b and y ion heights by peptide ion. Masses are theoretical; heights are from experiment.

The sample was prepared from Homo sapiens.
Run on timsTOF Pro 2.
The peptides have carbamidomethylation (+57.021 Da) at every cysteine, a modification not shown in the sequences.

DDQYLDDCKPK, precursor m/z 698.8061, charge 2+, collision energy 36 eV
359.120 ... 27% = b3
522.183 ... 79% = b4
532.291 ... 94% = y4
647.318 ... 26% = y5
762.345 ... 33% = y6
875.429 ... 100% = y7
1025.352 ... 19% = b8
1038.492 ... 21% = y8
1166.551 ... 21% = y9

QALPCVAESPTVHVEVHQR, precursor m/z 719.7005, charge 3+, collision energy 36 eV
303.178 ... 17% = y2
313.187 ... 49% = b3
410.240 ... 31% = b4
440.236 ... 63% = y3
539.305 ... 35% = y4
601.325 ... 62% = y10++
644.841 ... 47% = y11++
668.347 ... 78% = y5
669.339 ... 33% = b6
709.363 ... 48% = y12++
744.881 ... 31% = y13++
745.377 ... 67% = b14++
767.416 ... 28% = y6
794.416 ... 47% = y14++
869.419 ... 44% = b8
874.431 ... 100% = y15++
904.475 ... 100% = y7
922.957 ... 61% = y16++
1003.543 ... 24% = y8
1201.644 ... 50% = y10
1288.676 ... 25% = y11
1587.824 ... 5% = y14

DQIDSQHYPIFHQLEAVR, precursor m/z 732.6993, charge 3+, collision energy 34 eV
426.738 ... 76% = y7++
472.204 ... 62% = b4
494.212 ... 81% = b8++
587.351 ... 52% = y5
686.872 ... 95% = y11++
715.410 ... 40% = y6
741.344 ... 91% = b12++
755.402 ... 64% = y12++
852.469 ... 27% = y7
861.915 ... 66% = b14++
862.947 ... 69% = y14++
920.460 ... 100% = y15++
977.003 ... 77% = y16++
987.417 ... 36% = b8
999.537 ... 51% = y8
1112.621 ... 40% = y9
1197.553 ... 38% = b10
1209.674 ... 71% = y10

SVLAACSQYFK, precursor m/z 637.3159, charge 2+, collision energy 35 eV
300.192 ... 90% = b3
457.245 ... 36% = y3
585.303 ... 64% = y4
672.335 ... 31% = y5
832.366 ... 21% = y6
903.403 ... 91% = y7
974.440 ... 100% = y8
980.451 ... 38% = b9
1087.524 ... 81% = y9

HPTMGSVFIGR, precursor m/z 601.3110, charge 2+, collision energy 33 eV
235.119 ... 43% = b2
492.293 ... 28% = y4
524.229 ... 54% = b5
591.361 ... 88% = y5
611.261 ... 70% = b6
678.393 ... 44% = y6
735.415 ... 36% = y7
857.397 ... 51% = b8
866.455 ... 100% = y8
967.503 ... 99% = y9
1064.556 ... 55% = y10

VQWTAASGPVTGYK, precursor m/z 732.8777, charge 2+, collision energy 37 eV
468.245 ... 100% = y4
515.261 ... 55% = b4
657.336 ... 64% = b6
664.366 ... 36% = y6
721.388 ... 47% = y7
808.420 ... 71% = y8
879.457 ... 51% = y9
950.494 ... 35% = y10
1051.542 ... 21% = y11
1237.621 ... 33% = y12

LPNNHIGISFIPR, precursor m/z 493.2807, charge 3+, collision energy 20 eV
345.190 ... 68% = b6++
366.724 ... 64% = y6++
373.701 ... 56% = b7++
385.256 ... 9% = y3
395.235 ... 56% = y7++
430.243 ... 57% = b8++
451.777 ... 71% = y8++
473.759 ... 77% = b9++
532.324 ... 51% = y4
576.289 ... 62% = b5
577.327 ... 65% = y10++
619.356 ... 42% = y5
634.349 ... 51% = y11++
682.875 ... 100% = y12++
689.373 ... 24% = b6
732.440 ... 29% = y6
746.394 ... 30% = b7
789.462 ... 40% = y7
859.478 ... 18% = b8
902.546 ... 31% = y8
1093.579 ... 51% = b10

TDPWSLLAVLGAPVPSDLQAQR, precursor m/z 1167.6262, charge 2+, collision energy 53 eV
374.215 ... 33% = y3
502.273 ... 85% = y4
615.357 ... 81% = y5
700.330 ... 30% = b6
813.414 ... 76% = b7
884.451 ... 98% = b8
914.469 ... 100% = y8
983.520 ... 85% = b9
1013.537 ... 17% = y9
1096.604 ... 27% = b10
1110.590 ... 69% = y10
1153.625 ... 31% = b11
1181.627 ... 67% = y11
1224.662 ... 89% = b12
1238.649 ... 62% = y12
1351.733 ... 90% = y13

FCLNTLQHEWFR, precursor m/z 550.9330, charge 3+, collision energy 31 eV
308.106 ... 34% = b2
322.187 ... 25% = y2
387.688 ... 38% = y5++
421.190 ... 20% = b3
451.717 ... 44% = y6++
508.259 ... 16% = y7++
508.267 ... 27% = y3
535.233 ... 14% = b4
558.783 ... 48% = y8++
572.266 ... 25% = b9++
615.804 ... 57% = y9++
637.309 ... 51% = y4
672.346 ... 64% = y10++
752.362 ... 17% = y11++
774.368 ... 100% = y5
902.427 ... 33% = y6
1015.511 ... 18% = y7
1116.558 ... 2% = y8